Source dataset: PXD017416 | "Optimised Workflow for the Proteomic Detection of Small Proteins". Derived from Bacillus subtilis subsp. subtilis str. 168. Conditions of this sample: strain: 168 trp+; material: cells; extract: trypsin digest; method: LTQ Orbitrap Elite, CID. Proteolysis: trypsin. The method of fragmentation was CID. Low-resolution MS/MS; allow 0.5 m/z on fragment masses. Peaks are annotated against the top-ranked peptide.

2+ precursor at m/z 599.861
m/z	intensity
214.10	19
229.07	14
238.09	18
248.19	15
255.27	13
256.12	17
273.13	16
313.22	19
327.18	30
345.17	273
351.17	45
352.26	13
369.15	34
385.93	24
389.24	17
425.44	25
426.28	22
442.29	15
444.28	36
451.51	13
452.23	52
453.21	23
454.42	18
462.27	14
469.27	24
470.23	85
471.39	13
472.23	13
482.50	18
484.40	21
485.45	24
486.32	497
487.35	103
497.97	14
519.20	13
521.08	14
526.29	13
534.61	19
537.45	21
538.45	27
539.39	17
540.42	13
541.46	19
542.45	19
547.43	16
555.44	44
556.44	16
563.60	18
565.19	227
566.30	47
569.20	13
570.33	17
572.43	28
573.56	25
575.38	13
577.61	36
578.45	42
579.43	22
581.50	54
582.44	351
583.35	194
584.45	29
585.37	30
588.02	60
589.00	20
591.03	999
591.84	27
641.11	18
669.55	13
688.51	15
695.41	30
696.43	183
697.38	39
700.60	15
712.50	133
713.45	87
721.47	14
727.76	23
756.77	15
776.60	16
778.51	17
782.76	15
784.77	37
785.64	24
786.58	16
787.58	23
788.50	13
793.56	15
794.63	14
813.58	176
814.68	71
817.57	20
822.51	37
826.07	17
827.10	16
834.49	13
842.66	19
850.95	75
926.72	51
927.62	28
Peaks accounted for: 486.32 is y4; 712.50 is y6; 813.58 is y7; 926.72 is y8; 581.50 is y5-H2O; 369.15 is b3-NH3; 470.23 is b4-NH3; 696.43 is b6-NH3; 582.44 is y5-NH3 or b5-H2O; 591.03 is precursor-H2O++; 471.39 is b4-NH3 13C; 697.38 is b6-NH3 13C; 814.68 is y7 13C; 927.62 is y8 13C
Peptide: [Carbamidomethyl]-QSLTLIPTLR
Certainty: 0.70
Alternatives: -
Precursor neutral mass: 1197.707 Da